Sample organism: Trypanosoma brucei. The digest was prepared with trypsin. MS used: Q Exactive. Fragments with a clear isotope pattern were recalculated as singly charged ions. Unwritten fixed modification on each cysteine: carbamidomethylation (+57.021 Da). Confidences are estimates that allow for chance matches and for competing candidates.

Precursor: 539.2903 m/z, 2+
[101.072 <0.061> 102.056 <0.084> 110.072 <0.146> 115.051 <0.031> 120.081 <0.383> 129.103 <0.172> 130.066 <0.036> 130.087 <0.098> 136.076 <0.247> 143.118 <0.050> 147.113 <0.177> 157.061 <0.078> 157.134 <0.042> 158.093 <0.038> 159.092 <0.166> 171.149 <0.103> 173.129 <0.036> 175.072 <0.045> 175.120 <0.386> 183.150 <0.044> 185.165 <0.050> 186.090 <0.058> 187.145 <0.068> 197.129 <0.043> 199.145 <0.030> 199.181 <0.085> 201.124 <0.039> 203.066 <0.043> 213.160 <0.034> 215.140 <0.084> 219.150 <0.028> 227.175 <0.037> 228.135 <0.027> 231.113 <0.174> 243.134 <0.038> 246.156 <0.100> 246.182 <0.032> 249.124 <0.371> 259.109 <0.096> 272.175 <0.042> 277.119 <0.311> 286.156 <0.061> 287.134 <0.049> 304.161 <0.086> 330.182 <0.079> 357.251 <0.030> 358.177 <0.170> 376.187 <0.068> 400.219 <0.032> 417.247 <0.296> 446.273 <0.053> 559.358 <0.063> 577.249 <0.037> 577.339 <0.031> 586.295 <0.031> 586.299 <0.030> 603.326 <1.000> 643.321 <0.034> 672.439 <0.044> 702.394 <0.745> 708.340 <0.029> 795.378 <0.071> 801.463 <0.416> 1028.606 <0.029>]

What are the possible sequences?
EFVVWIER
Match confidence: almost certain
Other candidates: -

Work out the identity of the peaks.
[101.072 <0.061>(unknown) 102.056 <0.084>(a1) 110.072 <0.146>(unknown) 115.051 <0.031>(unknown) 120.081 <0.383>(immonium F) 129.103 <0.172>(unknown) 130.066 <0.036>(unknown) 130.087 <0.098>(unknown) 136.076 <0.247>(unknown) 143.118 <0.050>(unknown) 147.113 <0.177>(unknown) 157.061 <0.078>(unknown) 157.134 <0.042>(unknown) 158.093 <0.038>(y1-NH3) 159.092 <0.166>(immonium W) 171.149 <0.103>(internal-VV-CO) 173.129 <0.036>(unknown) 175.072 <0.045>(unknown) 175.120 <0.386>(y1) 183.150 <0.044>(unknown) 185.165 <0.050>(unknown) 186.090 <0.058>(unknown) 187.145 <0.068>(unknown) 197.129 <0.043>(unknown) 199.145 <0.030>(internal-VV) 199.181 <0.085>(unknown) 201.124 <0.039>(unknown) 203.066 <0.043>(unknown) 213.160 <0.034>(unknown) 215.140 <0.084>(internal-IE-CO) 219.150 <0.028>(unknown) 227.175 <0.037>(unknown) 228.135 <0.027>(unknown) 231.113 <0.174>(unknown) 243.134 <0.038>(internal-IE) 246.156 <0.100>(unknown) 246.182 <0.032>(unknown) 249.124 <0.371>(a2) 259.109 <0.096>(b2-H2O) 272.175 <0.042>(unknown) 277.119 <0.311>(b2) 286.156 <0.061>(internal-VW) 287.134 <0.049>(y2-NH3) 304.161 <0.086>(y2) 330.182 <0.079>(unknown) 357.251 <0.030>(unknown) 358.177 <0.170>(b3-H2O) 376.187 <0.068>(b3) 400.219 <0.032>(y3-NH3) 417.247 <0.296>(y3) 446.273 <0.053>(unknown) 559.358 <0.063>(unknown) 577.249 <0.037>(unknown) 577.339 <0.031>(unknown) 586.295 <0.031>(unknown) 586.299 <0.030>(y4-NH3) 603.326 <1.000>(y4) 643.321 <0.034>(b5-H2O) 672.439 <0.044>(unknown) 702.394 <0.745>(y5) 708.340 <0.029>(unknown) 795.378 <0.071>(unknown) 801.463 <0.416>(y6) 1028.606 <0.029>(unknown)]

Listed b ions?
b2 and b3.

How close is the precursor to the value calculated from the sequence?
Calculation gives m/z 539.2900, hence an error of +0.5 ppm.

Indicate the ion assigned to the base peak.
The identity of the m/z 603.326 peak is y4: the last 4 residues (WIER), charge 1+.